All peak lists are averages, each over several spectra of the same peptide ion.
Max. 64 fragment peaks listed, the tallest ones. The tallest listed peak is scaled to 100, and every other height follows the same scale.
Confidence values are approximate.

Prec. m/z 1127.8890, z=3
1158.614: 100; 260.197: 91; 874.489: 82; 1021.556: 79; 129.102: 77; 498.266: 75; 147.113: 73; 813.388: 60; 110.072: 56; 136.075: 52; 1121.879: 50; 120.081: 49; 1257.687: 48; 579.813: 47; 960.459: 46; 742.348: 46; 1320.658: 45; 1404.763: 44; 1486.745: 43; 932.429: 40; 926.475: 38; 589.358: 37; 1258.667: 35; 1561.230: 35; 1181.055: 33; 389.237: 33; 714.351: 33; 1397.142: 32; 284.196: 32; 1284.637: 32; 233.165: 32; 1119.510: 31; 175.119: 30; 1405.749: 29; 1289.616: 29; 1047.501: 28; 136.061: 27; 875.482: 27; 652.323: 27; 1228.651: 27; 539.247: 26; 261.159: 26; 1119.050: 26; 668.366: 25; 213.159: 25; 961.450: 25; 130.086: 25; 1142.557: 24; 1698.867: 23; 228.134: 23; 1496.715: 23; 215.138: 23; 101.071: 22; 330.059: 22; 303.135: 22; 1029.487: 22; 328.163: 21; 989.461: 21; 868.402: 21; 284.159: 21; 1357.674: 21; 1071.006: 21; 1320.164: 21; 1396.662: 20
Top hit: IFETNHAFSIESDSGVELF[+0.9840]VHFGIDTVELK (secure)
Modifications: deamidation on F19 | Intensity explained: 65% | Bond coverage: 17 of 29 | Protein: PTS system glucose-specific EIIA component (crr, P69783)
Assigned peaks:
110.072: imm. H
120.081: imm. F
129.102: y1-H2O
130.086: y1-NH3
147.113: y1
233.165: a2
260.197: y2
261.159: b2
389.237: y3
498.266: internal LF[+0.9840]VH
579.813: y10++
589.358: y5
714.351: a6
742.348: b6
813.388: b7
874.489: y8
875.482: y8 13C
932.429: b17++
960.459: b8
961.450: b8 13C
1021.556: y9
1029.487: b9-H2O
1047.501: b9
1121.879: precursor-H2O+++
1142.557: b10-H2O
1158.614: y10
1181.055: b21++
1257.687: y11
1289.616: b11
1320.658: y24++
1397.142: b25++
1405.749: y12
1496.715: y27++
1561.230: y28++

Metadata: Sample species: Escherichia coli. The fragments were produced by HCD.